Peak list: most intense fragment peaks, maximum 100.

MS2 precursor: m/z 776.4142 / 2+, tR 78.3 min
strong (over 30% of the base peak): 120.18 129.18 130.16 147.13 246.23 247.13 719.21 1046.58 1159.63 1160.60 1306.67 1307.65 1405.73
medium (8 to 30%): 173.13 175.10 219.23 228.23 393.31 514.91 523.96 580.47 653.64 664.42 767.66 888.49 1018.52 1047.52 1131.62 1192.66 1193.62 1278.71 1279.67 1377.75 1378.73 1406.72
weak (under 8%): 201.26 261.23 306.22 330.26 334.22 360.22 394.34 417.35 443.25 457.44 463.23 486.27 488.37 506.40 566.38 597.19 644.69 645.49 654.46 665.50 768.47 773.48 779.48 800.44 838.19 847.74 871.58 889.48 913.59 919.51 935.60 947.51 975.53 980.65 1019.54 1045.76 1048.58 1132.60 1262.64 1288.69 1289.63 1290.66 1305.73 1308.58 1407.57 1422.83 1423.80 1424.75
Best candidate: DMLGSLRDSALFVK
Assignment confidence: 0.99
Formula: C68H114N18O21S
Precursor error: +0.8 ppm
Share of listed intensity explained: 79%
Bond coverage: 12 of 13
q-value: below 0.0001
Species: Homo sapiens
Precursor neutral mass: 1550.814 Da
Fragment assignments: 147.13 is y1 | 246.23 is y2 | 393.31 is y3 | 506.40 is y4 | 664.42 is y6 | 779.48 is y7 | 935.60 is y8 | 1192.66 is y11 | 1305.73 is y12 | 653.64 is y12^2 | 719.21 is y13^2 | 360.22 is b3 | 417.35 is b4 | 773.48 is b7 | 888.49 is b8 | 975.53 is b9 | 1046.58 is b10 | 523.96 is b10^2 | 1159.63 is b11 | 580.47 is b11^2 | 1306.67 is b12 | 1405.73 is b13 | 129.18 is y1-18 | 228.23 is y2-18 | 486.27 is b5-18 | 871.58 is b8-17 | 514.91 is b10-18^2 | 219.23 is a2 | 947.51 is a9 | 1018.52 is a10 | 1131.62 is a11 | 1278.71 is a12 | 1377.75 is a13 | 767.66 is p-18^2 | 120.18 is immonium F | 394.34 is y3 13C | 665.50 is y6 13C | 889.48 is b8 13C | 1047.52 is b10 13C | 1160.60 is b11 13C | 1193.62 is y11 13C | 1307.65 is b12 13C | 1406.72 is b13 13C

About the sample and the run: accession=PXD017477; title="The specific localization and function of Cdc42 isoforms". Organism(s): Homo sapiens. The sample: strain: HEK; material: cell lysate; extract: GFP-Trap immunoprecipitation, on-bead trypsin/LysC digest; time: 2 days after transfection. Proteins were subjected to digestion with trypsin. MS/MS on Orbitrap Fusion, fragmentation by HCD. Fragment masses are of low resolution, good to about 0.5 m/z.